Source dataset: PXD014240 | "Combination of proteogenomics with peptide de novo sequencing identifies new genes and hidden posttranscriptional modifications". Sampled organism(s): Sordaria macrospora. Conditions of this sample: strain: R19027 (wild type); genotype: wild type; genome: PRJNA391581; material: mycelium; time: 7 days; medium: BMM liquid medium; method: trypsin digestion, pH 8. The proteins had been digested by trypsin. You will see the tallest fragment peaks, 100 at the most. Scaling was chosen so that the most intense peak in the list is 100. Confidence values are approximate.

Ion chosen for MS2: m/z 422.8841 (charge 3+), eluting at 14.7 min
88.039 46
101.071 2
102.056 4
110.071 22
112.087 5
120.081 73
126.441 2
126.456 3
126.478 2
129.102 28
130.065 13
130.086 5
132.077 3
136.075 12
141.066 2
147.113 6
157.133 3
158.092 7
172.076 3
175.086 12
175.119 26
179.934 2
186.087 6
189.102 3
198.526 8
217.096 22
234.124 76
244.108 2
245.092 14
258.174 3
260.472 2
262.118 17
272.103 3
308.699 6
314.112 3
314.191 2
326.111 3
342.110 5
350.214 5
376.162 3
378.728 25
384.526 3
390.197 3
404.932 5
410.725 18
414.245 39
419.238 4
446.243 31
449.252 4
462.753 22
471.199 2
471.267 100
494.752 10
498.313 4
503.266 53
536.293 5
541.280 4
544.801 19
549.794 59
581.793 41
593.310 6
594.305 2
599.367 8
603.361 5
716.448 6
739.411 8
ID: NFNAGM[+15.9949]TALRR [firm, 99%]
Mods: oxidation on M6 | Chemical formula: C52H87N19O16S | Calculated mass: 1265.6299 Da | Error: +0.5 ppm | Backbone bonds with an ion: 6 of 10 | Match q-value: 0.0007 | Protein match: Glyoxylate reductase (SMACR_03031, A0A8S8ZVV4) | Residues: 149-159
Annotated peaks:
112.087 → R-NH3 immonium
120.081 → F immonium
158.092 → y1-NH3
175.119 → y1
234.124 → a2
244.108 → b2-H2O
245.092 → b2-NH3
258.174 → y4++
262.118 → b2
308.699 → y5++
314.191 → y2-NH3
376.162 → b3
378.728 → y7-CH4SO++
410.725 → y7++
414.245 → y8-CH4SO++
446.243 → y8++
471.267 → y9-CH4SO++
494.752 → y9-NH3++
498.313 → y4-NH3
503.266 → y9++
599.367 → y5-NH3